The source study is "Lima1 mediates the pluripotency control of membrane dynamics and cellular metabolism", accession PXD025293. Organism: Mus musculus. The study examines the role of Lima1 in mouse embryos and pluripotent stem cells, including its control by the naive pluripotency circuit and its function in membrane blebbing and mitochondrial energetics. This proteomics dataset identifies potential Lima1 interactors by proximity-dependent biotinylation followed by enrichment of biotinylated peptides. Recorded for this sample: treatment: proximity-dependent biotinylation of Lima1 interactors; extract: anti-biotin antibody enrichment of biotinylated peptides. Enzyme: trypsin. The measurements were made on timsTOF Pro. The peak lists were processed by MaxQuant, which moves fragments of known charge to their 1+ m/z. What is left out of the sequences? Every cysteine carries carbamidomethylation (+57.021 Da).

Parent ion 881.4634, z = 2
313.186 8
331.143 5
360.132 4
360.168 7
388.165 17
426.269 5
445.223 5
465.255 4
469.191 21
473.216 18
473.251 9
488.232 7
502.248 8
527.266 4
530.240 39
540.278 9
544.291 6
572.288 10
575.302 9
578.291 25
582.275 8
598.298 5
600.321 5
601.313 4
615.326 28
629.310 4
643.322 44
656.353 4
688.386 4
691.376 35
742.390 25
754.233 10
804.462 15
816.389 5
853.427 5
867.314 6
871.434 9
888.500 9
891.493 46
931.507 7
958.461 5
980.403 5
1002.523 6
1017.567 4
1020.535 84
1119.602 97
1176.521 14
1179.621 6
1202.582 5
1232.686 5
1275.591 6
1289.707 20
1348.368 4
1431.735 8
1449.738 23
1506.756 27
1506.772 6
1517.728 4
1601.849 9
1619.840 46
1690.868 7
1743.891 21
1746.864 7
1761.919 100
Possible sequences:
1) AAIGCGIVESILNW(diox)VK | good, 85%
Elemental formula: C78H128N20O24S | Calculated monoisotopic mass: 1760.9131 Da | Matched intensity: 75% | Source protein: DNA topoisomerase 2-alpha (Top2a, Q01320) | Position in protein: 400-415 | Protein's organism: Mus musculus | Residues the ladder does not order: N13-K16
Explained peaks: 578.291 y(4), 691.376 y(5), 804.462 y(6), 891.493 y(7), 1020.535 y(8), 1119.602 y(9), 1232.686 y(10), 1289.707 y(11), 1449.738 y(12), 1506.756 y(13), 1619.840 y(14), 1690.868 y(15), 313.186 b(4), 473.216 b(5), 530.240 b(6), 643.322 b(7), 742.390 b(8), 871.434 b(9), 958.461 b(10), 1002.523 y(8)-18, 1431.735 y(12)-18, 1601.849 y(14)-18, 853.427 b(9)-18, 445.223 a(5), 615.326 a(7), 1761.919 prec, 331.143 IGC internal, 388.165 IGCG internal